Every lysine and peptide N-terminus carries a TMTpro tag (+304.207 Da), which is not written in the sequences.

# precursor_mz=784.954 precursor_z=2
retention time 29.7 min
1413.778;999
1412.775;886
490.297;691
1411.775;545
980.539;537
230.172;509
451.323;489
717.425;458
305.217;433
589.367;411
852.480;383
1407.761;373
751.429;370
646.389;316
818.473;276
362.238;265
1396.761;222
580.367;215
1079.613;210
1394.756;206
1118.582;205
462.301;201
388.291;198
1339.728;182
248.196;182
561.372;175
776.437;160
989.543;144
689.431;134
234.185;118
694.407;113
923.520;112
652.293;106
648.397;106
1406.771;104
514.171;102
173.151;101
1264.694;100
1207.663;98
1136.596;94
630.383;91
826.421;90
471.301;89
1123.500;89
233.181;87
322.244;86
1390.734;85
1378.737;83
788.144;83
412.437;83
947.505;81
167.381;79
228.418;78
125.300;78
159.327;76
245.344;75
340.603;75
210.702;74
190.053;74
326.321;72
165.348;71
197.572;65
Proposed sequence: GQVGATGNEK
How sure: 0.99
Formula: C54[13C]14H115N15[15N]4O22; Share of listed intensity explained: 48%; Cleavages seen: 9 of 9; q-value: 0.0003; Organism: Mus musculus
Peak annotations: 451.323 [y1+], 580.367 [y2+], 694.407 [y3+], 751.429 [y4+], 852.480 [y5+], 923.520 [y6+], 980.539 [y7+], 1079.613 [y8+], 1207.663 [y9+], 362.238 [b1+], 490.297 [b2+], 589.367 [b3+], 646.389 [b4+], 717.425 [b5+], 818.473 [b6+], 989.543 [b8+], 1118.582 [b9+], 462.301 [a2+], 561.372 [a3+], 689.431 [a5+], 776.437 [precursor-NH3++], 305.217 [cleaved tag]

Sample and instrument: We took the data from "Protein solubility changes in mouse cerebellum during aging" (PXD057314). The sample is from Mus musculus. Recorded for this sample: run type: fraction series; material: cerebellum; fraction: 64. The proteins underwent trypsin digestion. How were the spectra acquired? On Orbitrap Exploris 480, using HCD.